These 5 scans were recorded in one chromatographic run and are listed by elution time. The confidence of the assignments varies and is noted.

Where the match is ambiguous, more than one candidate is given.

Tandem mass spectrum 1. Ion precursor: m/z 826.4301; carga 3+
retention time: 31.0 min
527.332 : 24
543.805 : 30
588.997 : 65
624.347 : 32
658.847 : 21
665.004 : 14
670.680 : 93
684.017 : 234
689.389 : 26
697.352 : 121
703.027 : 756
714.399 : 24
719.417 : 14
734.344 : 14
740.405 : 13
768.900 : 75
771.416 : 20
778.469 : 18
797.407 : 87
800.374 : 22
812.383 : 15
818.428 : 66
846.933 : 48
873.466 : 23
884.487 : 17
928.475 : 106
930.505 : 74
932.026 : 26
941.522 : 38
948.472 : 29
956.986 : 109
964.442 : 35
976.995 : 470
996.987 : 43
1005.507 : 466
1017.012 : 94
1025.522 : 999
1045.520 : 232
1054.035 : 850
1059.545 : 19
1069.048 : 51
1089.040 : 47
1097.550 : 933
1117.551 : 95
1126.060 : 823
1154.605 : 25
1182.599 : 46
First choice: LIGSPPGYVGYTEGGQLTE(cam)AVRR (unlikely); alternatively LIGSPPGYVGYTE(cam)GGQLTEAVRR (unlikely)
Too few site-determining ions to place the modification firmly.
Peaks accounted for for the first candidate: y9^2+ 543.805, y13^2+ 768.900, y6-NH3 771.416, y14^2+ 797.407, y15^2+ 846.933, b9 884.487, y16^2+ 928.475, b10 941.522, y17-NH3^2+ 948.472, y17^2+ 956.986, y18-NH3^2+ 996.987, y18^2+ 1005.507, y19-NH3^2+ 1045.520, y19^2+ 1054.035, y20-NH3^2+ 1089.040, y20^2+ 1097.550, y21-NH3^2+ 1117.551, y21^2+ 1126.060, y22^2+ 1182.599

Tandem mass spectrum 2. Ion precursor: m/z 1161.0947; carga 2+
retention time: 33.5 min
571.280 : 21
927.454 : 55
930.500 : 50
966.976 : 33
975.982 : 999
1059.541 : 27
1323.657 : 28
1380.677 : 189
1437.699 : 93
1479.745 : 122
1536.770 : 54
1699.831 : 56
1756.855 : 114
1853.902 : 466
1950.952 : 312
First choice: LIGSPPGYVGYTE(cam)GGQLTEAVR (unlikely); alternatively LIGSPPGYVGYTEGGQLTE(cam)AVR (unlikely)
Too few site-determining ions to place the modification firmly.
Peaks accounted for for the first candidate: y17^2+ 927.454, y9 930.500, y18-H2O^2+ 966.976, y18^2+ 975.982, y12 1380.677, y13 1437.699, y14 1536.770, y15 1699.831, y16 1756.855, y17 1853.902, y18 1950.952

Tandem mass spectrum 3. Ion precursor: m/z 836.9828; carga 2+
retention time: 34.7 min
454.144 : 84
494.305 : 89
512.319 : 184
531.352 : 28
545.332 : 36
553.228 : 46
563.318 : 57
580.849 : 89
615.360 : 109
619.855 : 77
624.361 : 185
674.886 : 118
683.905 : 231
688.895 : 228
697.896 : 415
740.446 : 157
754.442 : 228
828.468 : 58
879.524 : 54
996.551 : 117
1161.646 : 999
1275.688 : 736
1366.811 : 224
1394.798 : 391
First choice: VGLKNPNRPIASFIF (confident)
PTMs: none; Chemical formula: C79H125N21O19; Termini: one end was not made by the enzyme
Peaks accounted for: b5-H2O 494.305, b5 512.319, b10^2+ 545.332, b11^2+ 580.849, b12-H2O^2+ 615.360, b12^2+ 624.361, b13-H2O^2+ 688.895, b13^2+ 697.896, b14^2+ 754.442, p-NH3^2+ 828.468, b8 879.524, y10 1161.646, y11 1275.688, b13 1394.798

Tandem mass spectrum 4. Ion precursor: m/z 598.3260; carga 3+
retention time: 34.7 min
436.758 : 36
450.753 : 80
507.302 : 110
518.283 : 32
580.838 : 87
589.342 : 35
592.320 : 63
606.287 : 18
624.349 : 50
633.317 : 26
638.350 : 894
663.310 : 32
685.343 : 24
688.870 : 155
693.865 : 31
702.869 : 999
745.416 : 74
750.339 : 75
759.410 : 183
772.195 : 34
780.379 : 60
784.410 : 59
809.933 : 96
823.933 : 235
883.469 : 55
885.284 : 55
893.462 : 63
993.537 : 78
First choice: RRPYS(fo)VILFDEIEK (possible); alternatively (fo)-RRPYSVILFDEIEK (unlikely)
Too few site-determining ions to place the modification firmly.
Peaks accounted for for the first candidate: b7^2+ 450.753, b8^2+ 507.302, y4 518.283, b9^2+ 580.838, p-H2O^3+ 592.320, y5 633.317, b10^2+ 638.350, b11-H2O^2+ 693.865, b11^2+ 702.869, b12^2+ 759.410, y6 780.379, y13-H2O^2+ 809.933, b13^2+ 823.933, y7 893.462

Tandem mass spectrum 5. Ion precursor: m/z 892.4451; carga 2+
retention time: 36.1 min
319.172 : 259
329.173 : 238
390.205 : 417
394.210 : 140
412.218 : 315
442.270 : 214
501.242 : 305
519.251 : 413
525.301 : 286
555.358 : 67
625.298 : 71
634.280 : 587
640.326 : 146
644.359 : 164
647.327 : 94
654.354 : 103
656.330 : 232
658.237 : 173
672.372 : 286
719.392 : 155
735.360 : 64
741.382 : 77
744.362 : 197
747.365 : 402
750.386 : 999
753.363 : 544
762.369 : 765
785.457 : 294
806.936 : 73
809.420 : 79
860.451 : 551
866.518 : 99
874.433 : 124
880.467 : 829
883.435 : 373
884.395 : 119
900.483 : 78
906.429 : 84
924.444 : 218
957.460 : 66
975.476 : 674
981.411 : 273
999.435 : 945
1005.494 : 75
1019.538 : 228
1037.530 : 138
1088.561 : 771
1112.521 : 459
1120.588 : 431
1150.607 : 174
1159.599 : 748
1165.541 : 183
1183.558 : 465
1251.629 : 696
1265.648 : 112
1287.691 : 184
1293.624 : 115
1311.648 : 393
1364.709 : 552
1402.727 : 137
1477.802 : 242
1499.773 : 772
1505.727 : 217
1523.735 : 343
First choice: none found

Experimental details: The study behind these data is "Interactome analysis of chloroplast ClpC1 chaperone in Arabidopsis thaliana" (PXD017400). Sample origin: Arabidopsis thaliana. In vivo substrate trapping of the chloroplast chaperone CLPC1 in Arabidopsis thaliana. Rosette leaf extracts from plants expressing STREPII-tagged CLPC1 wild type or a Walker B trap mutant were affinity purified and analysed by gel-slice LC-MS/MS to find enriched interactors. Conditions of this sample: material: rosette leaf, StrepTactin affinity eluate. For digestion, trypsin was used. Measurements were performed with Q Exactive as the instrument.